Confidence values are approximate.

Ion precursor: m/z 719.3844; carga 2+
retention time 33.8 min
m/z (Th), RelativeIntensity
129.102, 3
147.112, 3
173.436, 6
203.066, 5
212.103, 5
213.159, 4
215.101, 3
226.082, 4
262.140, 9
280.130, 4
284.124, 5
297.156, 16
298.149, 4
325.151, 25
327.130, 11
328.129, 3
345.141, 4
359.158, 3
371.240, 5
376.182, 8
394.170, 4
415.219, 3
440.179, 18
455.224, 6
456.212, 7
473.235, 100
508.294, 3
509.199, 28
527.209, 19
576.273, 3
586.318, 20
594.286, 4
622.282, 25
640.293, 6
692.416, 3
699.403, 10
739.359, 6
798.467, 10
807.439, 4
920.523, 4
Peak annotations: 147.112 y1 +K | 262.140 y2 +D | 376.182 y3 +N | 473.235 y4 +P | 586.318 y5 +I | 699.403 y6 +I | 798.467 y7 +V | 226.082 b2 +(pyro)-QN | 325.151 b3 +V | 440.179 b4 +D | 527.209 b5 +S | 640.293 b6 +L | 739.359 b7 +V | 129.102 y1-18 | 359.158 y3-17 | 455.224 y4-18 | 456.212 y4-17 | 509.199 b5-18 | 622.282 b6-18 | 297.156 a3 | 203.066 DS internal | 212.103 PN internal | 213.159 LV internal | 215.101 VD internal | 327.130 PND internal | 415.219 VDSL internal
Interpretation: (pyro)-QNVDSLVIIPNDK
Confidence: 99%
Not ruled out: nothing close
Modifications: cyclisation to pyroglutamate on the N-terminus | Formula: C63H104N16O22 | Mass error: +2.2 ppm | Matched intensity: 86% | Bonds covered: 11 of 12 | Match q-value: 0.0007 | Observed mass: 1436.754 Da

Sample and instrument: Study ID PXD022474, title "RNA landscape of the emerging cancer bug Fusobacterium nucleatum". The sample was sourced from Fusobacterium nucleatum subsp. nucleatum ATCC 23726. Sample details: strain: ATCC 23726. The sample was digested using trypsin. Mass spectrometer Orbitrap Fusion, fragmentation HCD.